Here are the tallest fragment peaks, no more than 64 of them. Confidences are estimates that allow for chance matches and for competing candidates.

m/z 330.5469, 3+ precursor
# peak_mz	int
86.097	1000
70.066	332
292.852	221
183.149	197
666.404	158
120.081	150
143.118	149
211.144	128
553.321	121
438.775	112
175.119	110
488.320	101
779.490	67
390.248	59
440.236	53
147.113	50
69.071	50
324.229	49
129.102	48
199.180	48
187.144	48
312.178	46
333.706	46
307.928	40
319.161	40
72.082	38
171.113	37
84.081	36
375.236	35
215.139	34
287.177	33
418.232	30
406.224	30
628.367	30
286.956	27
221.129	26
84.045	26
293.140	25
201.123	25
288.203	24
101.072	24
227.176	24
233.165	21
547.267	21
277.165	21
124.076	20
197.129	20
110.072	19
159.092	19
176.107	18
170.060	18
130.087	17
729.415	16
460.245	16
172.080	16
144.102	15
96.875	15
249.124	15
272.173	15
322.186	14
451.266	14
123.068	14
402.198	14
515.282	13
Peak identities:
70.07  P immonium
84.05  Q-NH3 immonium
86.10  L/I immonium
101.07  Q immonium
110.07  H immonium
175.12  y1
183.15  a2
199.18  int. LL-CO
211.14  b2
227.18  int. LL
277.17  y4++
292.85  y7+++
312.18  y2
324.23  b3
333.71  y5++
390.25  y6++
438.78  y7++
440.24  y3
553.32  y4
666.40  y5
779.49  y6
Top candidate: IPLLLQHR
Chance of being right: 99%
Molecular formula: C46H80N14O10
Cleavages seen: 7 of 7
Measured neutral mass: 988.619 Da

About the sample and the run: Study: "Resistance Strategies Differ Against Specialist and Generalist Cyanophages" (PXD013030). Peptides were generated by digestion with trypsin. Recorded with HCD fragmentation (instrument: Q Exactive).